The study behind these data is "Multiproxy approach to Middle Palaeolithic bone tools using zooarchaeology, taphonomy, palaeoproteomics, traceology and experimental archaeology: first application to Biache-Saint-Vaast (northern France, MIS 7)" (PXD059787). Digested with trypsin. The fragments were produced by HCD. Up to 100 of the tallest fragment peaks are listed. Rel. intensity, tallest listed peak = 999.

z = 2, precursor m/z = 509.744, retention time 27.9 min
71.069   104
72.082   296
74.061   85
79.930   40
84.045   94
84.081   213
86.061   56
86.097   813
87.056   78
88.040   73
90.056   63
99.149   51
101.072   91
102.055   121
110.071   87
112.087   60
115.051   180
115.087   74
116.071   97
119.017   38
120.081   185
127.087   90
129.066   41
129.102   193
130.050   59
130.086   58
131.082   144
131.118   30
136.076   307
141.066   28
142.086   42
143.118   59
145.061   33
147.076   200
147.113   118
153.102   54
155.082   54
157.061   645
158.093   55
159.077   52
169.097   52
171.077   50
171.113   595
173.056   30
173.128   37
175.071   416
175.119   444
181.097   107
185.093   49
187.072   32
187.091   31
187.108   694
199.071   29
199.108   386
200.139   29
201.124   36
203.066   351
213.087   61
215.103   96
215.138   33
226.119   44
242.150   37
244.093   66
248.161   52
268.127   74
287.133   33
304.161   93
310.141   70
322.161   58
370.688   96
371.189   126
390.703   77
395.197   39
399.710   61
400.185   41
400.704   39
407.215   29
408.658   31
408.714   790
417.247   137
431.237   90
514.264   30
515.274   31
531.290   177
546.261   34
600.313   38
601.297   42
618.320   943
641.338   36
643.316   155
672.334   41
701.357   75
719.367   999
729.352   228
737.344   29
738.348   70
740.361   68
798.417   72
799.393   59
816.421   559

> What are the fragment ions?
| m/z | ion |
|---|---|
| 175.119 | y1 |
| 304.161 | y2 |
| 417.247 | y3 |
| 531.290 | y4 |
| 618.320 | y5 |
| 719.367 | y6 |
| 816.421 | y7 |
| 408.714 | y7^2+ |
| 203.066 | b2 |
| 158.093 | y1-NH3 |
| 287.133 | y2-NH3 |
| 514.264 | y4-NH3 |
| 600.313 | y5-H2O |
| 601.297 | y5-NH3 |
| 701.357 | y6-H2O |
| 798.417 | y7-H2O |
| 799.393 | y7-NH3 |
| 399.710 | y7-H2O^2+ |
| 175.071 | a2 |
| 171.113 | internal PT-CO |
| 181.097 | internal PT-H2O |
| 185.093 | internal DP-CO |
| 199.108 | internal PT |
| 213.087 | internal DP |
| 400.185 | internal PTSN |
| 74.061 | T immonium |
| 84.045 | E-H2O immonium |
| 86.097 | L/I immonium |
| 87.056 | N immonium |
| 88.040 | D immonium |
| 102.055 | E immonium |
| 112.087 | R-NH3 immonium |

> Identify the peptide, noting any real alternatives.
SDPTSNLER [99%]

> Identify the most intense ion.
Identity of m/z 719.367: y6 - the last 6 residues (TSNLER), charge 1+.

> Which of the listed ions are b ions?
b2.

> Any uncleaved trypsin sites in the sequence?
Missed sites: 0.